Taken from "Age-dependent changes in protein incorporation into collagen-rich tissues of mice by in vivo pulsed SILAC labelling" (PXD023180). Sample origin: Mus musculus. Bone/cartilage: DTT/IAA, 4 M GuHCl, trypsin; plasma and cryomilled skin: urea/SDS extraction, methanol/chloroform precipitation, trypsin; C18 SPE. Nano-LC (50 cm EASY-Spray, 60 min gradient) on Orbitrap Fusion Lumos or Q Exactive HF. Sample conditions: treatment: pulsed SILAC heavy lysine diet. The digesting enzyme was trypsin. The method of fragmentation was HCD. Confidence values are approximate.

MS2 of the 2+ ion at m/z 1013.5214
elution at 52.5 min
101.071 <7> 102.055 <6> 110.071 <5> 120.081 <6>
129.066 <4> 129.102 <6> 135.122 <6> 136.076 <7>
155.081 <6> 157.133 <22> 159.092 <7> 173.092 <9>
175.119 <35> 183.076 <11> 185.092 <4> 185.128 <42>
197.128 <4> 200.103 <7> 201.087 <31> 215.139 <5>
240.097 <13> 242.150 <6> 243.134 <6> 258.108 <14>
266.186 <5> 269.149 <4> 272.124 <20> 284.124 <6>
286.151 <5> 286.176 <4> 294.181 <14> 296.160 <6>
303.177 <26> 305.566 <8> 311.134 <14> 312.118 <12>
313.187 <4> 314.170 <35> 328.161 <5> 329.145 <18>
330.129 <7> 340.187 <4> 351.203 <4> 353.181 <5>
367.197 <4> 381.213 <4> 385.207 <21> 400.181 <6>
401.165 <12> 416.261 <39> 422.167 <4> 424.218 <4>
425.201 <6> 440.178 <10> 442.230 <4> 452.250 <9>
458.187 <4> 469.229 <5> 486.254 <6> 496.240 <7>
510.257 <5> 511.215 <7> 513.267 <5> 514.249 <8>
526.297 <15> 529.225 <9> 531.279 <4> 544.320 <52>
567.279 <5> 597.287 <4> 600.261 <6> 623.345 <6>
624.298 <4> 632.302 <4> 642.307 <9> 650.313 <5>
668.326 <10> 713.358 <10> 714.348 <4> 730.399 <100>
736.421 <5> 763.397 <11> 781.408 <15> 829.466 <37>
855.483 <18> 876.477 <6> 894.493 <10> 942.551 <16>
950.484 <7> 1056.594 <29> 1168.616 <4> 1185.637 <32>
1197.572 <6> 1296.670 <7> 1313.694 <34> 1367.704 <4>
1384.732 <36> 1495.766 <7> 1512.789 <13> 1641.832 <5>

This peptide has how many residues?
It contains 17 residues.

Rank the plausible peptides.
LAEAEQAQENLVWQLQR (confident)

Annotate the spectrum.
101.071 -> immonium Q | 102.055 -> immonium E | 157.133 -> a2 | 159.092 -> immonium W | 173.092 -> internal AE-CO | 175.119 -> y1 | 183.076 -> internal AE-H2O | 185.128 -> b2 | 200.103 -> internal QA | 201.087 -> internal AE | 240.097 -> internal EQ-H2O | 242.150 -> internal QL | 258.108 -> internal EQ | 272.124 -> internal AEA | 286.151 -> y2-NH3 | 286.176 -> a3 | 296.160 -> b3-H2O | 303.177 -> y2 | 311.134 -> internal AEQ-H2O | 312.118 -> internal EAE-H2O | 314.170 -> b3 | 328.161 -> internal QAQ | 329.145 -> internal AEQ | 330.129 -> internal EAE | 367.197 -> b4-H2O | 385.207 -> b4 | 400.181 -> internal AEQA | 401.165 -> internal AEAE | 416.261 -> y3 | 458.187 -> internal EAEQ | 486.254 -> a5 | 496.240 -> b5-H2O | 514.249 -> b5 | 544.320 -> y4 | 624.298 -> b6-H2O | 642.307 -> b6 | 730.399 -> y5 | 829.466 -> y6 | 942.551 -> y7 | 1056.594 -> y8 | 1168.616 -> y9-NH3 | 1185.637 -> y9 | 1197.572 -> b11 | 1296.670 -> y10-NH3 | 1313.694 -> y10 | 1367.704 -> y11-NH3 | 1384.732 -> y11 | 1495.766 -> y12-NH3 | 1512.789 -> y12 | 1641.832 -> y13